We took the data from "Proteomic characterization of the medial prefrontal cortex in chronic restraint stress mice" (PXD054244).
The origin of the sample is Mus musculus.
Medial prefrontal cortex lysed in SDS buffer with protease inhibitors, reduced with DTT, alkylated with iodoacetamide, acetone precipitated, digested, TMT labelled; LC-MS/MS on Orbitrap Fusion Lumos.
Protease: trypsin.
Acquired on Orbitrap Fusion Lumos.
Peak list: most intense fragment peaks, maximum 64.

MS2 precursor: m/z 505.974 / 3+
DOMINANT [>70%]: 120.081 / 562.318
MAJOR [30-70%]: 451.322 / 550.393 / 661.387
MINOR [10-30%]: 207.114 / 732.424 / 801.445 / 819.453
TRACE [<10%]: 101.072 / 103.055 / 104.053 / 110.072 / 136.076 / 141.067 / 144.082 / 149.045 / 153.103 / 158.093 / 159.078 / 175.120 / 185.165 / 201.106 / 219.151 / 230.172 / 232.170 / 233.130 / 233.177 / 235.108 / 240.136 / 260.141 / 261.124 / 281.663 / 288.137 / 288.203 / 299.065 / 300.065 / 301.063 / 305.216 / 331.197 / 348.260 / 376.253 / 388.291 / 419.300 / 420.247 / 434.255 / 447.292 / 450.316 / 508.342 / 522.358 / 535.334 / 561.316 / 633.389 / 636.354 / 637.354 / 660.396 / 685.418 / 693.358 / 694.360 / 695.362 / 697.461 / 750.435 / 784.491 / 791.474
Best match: [TMTpro]-AADVASFVK[TMTpro] (99%)
Cleavages seen: 8 of 8
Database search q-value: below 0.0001
Protein's organism: Mus musculus
Observed mass: 1514.900 Da
Residues whose order the peaks leave open: none
Ions assigned:
mz,ion
120.081,imm. F
141.067,internal AS-H2O
159.078,internal AS
207.114,internal SF-CO
235.108,internal SF
305.216,whole tag
348.260,a1
376.253,b1
419.300,a2
447.292,b2
451.322,y1
550.393,y2
562.318,b3
633.389,a4
661.387,b4
697.461,y3
732.424,b5
784.491,y4
801.445,b6-H2O
819.453,b6